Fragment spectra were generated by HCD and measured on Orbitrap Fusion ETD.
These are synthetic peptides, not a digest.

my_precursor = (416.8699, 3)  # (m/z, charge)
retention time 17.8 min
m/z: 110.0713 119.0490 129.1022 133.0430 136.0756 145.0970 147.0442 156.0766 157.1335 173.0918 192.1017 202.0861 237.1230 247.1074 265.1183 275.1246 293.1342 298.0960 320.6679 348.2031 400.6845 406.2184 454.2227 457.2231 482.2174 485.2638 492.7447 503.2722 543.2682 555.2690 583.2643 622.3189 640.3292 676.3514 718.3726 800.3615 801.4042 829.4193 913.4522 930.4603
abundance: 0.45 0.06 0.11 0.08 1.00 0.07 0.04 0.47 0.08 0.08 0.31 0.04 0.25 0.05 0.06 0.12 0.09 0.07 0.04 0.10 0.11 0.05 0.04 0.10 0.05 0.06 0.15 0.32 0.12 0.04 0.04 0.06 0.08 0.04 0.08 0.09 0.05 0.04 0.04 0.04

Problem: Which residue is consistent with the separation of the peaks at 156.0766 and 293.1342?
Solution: With a residue mass of 137.0589, histidine (H) matches the gap of 137.0576.

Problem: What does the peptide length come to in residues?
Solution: Its length is 10 residues.

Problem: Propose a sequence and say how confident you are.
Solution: YTALC(cam)HPLHH
P(correct): 99%

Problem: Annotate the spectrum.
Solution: y1 156.0766 | y2 293.1342 | y3 406.2184 | y4 503.2722 | y5 640.3292 | y5 2+ 320.6679 | y6 800.3615 | y6 2+ 400.6845 | y7 913.4522 | y7 2+ 457.2231 | y8 2+ 492.7447 | y9 2+ 543.2682 | b2 265.1183 | y2-H2O 275.1246 | y4-H2O 485.2638 | b2-H2O 247.1074 | a2 237.1230 | internal TA-CO 145.0970 | internal TA 173.0918 | internal C(cam)H 298.0960 | internal HPL 348.2031 | internal ALC(cam)H 482.2174 | immonium H 110.0713 | immonium C(cam) 133.0430 | immonium Y 136.0756

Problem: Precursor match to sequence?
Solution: Theoretical m/z 416.8696; mass error +0.7 ppm.

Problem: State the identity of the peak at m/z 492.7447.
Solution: The annotation at m/z 492.7447 is y8 2+, which stands for the last 8 residues (ALCHPLHH), charge 2+.

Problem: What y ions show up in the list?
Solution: y1, y2, y3, y4, y5, y6, y7, y8 and y9.